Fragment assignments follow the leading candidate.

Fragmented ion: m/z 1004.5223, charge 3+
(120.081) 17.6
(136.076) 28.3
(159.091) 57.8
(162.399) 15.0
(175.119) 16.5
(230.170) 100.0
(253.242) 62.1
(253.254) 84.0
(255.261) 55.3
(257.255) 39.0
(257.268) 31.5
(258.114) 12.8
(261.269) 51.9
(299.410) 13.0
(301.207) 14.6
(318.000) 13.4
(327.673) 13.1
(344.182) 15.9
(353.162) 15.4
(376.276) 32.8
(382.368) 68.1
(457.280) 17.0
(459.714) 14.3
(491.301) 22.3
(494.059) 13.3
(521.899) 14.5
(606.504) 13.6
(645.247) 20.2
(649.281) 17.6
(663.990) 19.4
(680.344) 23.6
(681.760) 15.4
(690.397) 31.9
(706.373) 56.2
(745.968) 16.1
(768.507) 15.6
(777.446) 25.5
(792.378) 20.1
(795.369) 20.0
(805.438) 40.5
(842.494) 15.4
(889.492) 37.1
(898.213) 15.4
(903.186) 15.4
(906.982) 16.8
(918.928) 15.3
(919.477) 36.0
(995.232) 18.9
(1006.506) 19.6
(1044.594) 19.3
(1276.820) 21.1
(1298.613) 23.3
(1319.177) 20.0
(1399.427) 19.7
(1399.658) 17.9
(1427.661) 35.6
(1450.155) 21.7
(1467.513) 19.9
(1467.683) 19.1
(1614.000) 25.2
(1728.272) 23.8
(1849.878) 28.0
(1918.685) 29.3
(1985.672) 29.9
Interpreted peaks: 376.28 y1, 491.30 y2, 690.40 y4, 889.49 y6, 706.37 b4, 805.44 b5, 919.48 b6, 1006.51 b7, 1298.61 b9, 1427.66 b10, 777.45 a5, 1399.66 a10, 120.08 imm(F), 136.08 imm(Y), 159.09 imm(W), 230.17 cleaved tag
Peptide: (tmt)-SFQNVNSYEEVPSWLLAQAQDK(tmt)
Match confidence: 90%
Modified residues: a TMT 6/10/11-plex tag on the N-terminus and a TMT 6/10/11-plex tag on K22
Chemical formula: C130[13C]8H209N31[15N]2O42
Backbone bonds with an ion: 10 of 21
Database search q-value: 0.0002
Protein: Perilipin-2 (MGAL_10B009849, A0A8B6C3Q2)
Protein's organism: Mytilus galloprovincialis
Measured neutral mass: 3010.545 Da
Order not fixed by the main ion series: S1-N4, Y8-E9, V11-L16, A17-Q18, A19-Q20

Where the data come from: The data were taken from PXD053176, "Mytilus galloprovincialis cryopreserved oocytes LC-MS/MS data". The material is from Mytilus galloprovincialis. Conditions of this sample: material: oocytes; multiplexed conditions: seawater control, DMSO 1.5 M, ethylene glycol 1.5 M, each cryoprotectant with flash freezing or monitored slow freezing; fraction: 5. Proteins were proteolysed with trypsin. The instrument used was LTQ Orbitrap Elite.